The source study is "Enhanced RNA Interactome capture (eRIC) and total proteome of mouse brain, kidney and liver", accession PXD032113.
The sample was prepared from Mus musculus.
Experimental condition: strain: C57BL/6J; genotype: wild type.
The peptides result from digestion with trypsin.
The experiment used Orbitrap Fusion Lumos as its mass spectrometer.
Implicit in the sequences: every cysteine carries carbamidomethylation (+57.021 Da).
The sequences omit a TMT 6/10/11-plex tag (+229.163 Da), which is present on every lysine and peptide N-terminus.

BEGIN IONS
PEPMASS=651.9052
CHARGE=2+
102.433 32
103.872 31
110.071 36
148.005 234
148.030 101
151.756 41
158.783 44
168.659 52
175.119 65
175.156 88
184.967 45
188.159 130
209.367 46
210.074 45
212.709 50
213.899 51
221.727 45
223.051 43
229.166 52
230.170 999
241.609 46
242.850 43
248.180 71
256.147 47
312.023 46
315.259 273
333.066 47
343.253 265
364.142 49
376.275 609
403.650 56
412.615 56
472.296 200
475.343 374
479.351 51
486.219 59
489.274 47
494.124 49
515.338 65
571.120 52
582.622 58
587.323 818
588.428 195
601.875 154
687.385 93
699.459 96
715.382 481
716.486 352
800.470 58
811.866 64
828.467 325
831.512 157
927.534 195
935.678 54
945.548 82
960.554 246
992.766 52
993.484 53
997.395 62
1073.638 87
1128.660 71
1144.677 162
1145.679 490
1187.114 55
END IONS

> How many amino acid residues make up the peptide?
The peptide is 7 residues long.

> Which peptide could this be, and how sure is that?
IEDQIVK [near certain, 98%]

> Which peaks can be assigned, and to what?
230.17 is tag ion, 587.32 is b3, 376.28 is y1, 715.38 is b4, 475.34 is y2, 716.49 is y4, 828.47 is b5, 315.26 is a1, 343.25 is b1, 960.55 is y6, 472.30 is b2, 927.53 is b6, 588.43 is y3, 831.51 is y5, 699.46 is y4-17, 687.39 is a4, 486.22 is int EDQI, 800.47 is a5